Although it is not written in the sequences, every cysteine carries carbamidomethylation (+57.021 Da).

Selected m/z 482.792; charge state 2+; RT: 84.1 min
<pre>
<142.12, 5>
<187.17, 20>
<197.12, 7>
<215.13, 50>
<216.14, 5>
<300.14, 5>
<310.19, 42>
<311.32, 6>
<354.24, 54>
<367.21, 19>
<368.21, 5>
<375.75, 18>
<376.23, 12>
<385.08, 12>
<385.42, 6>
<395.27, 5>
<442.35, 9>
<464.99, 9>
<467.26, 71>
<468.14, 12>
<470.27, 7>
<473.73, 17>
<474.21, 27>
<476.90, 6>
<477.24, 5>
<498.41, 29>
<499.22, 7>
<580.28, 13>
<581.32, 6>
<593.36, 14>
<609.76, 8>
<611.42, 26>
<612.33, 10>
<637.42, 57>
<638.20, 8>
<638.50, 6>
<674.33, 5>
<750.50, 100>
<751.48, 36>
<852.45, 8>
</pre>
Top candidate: ITIGLIPTH (very strong)
Theoretical neutral mass: 963.5753 Da | Backbone bonds with an ion: 5 of 8 | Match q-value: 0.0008 | Organism: Prymnesium parvum | Neutral mass: 963.569 Da | Stretches of unproven order: I1-T2, P7-H9
Ion assignments:
m/z 354.24: y3
m/z 467.26: y4
m/z 580.28: y5
m/z 637.42: y6
m/z 750.50: y7
m/z 375.75: y7++
m/z 215.13: b2
m/z 385.08: b4
m/z 498.41: b5
m/z 611.42: b6
m/z 197.12: b2-H2O
m/z 310.19: b3-H2O
m/z 367.21: b4-H2O
m/z 593.36: b6-H2O
m/z 187.17: a2
m/z 300.14: a3
m/z 470.27: a5
m/z 473.73: precursor-H2O++
m/z 368.21: b4-H2O iso1
m/z 468.14: y4 iso1
m/z 499.22: b5 iso1
m/z 581.32: y5 iso1
m/z 612.33: b6 iso1
m/z 751.48: y7 iso1

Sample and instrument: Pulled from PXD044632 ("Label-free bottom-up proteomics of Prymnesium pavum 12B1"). Sample organism: Prymnesium parvum. Sample details: strain: 12B1; material: lyophilized cell pellet; extract: tryptic peptides (urea/SDS lysate). Protease: trypsin. Spectra from Orbitrap Fusion, fragmentation method CID. The fragment scans are low resolution (about ±0.5 m/z).